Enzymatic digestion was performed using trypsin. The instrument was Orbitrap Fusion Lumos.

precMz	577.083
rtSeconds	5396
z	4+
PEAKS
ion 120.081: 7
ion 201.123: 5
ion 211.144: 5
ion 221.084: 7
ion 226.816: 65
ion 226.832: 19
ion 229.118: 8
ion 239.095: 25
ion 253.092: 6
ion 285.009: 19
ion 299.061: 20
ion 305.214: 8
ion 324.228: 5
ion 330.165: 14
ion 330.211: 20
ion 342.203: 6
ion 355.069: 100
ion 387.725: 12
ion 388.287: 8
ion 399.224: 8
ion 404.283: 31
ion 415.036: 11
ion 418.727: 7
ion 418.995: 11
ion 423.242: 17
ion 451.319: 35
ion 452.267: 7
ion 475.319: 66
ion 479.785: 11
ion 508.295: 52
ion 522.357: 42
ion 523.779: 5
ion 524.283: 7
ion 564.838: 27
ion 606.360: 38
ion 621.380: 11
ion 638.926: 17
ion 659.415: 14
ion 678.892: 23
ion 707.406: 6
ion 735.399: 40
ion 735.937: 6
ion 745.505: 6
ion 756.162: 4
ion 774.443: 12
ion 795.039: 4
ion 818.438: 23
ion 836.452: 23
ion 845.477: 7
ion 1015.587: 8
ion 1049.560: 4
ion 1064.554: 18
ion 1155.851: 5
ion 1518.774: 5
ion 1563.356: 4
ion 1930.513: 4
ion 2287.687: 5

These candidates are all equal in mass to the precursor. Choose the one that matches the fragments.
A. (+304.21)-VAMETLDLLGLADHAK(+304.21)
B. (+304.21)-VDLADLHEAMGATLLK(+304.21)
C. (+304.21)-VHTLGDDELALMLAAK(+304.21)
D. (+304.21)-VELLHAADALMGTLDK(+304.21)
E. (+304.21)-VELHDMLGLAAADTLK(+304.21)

Answer: A, (+304.21)-VAMETLDLLGLADHAK(+304.21). The b and y ion matches total 20 for A, 2 for B, 3 for C, 2 for D and 2 for E.

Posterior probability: 99%
Assignments:
m/z 451.319: y1
m/z 522.357: y2
m/z 659.415: y3
m/z 330.211: y3^2
m/z 774.443: y4
m/z 387.725: y4^2
m/z 845.477: y5
m/z 423.242: y5^2
m/z 479.785: y6^2
m/z 1015.587: y7
m/z 508.295: y7^2
m/z 564.838: y8^2
m/z 621.380: y9^2
m/z 678.892: y10^2
m/z 404.283: b1
m/z 475.319: b2
m/z 606.360: b3
m/z 735.399: b4
m/z 836.452: b5
m/z 1064.554: b7
m/z 818.438: b5-H2O
m/z 707.406: a4
m/z 201.123: internal LD-CO
m/z 229.118: internal LD
m/z 253.092: internal DH
m/z 330.165: internal TLD
m/z 342.203: internal LDL
m/z 399.224: internal DLLG
m/z 305.214: intact tag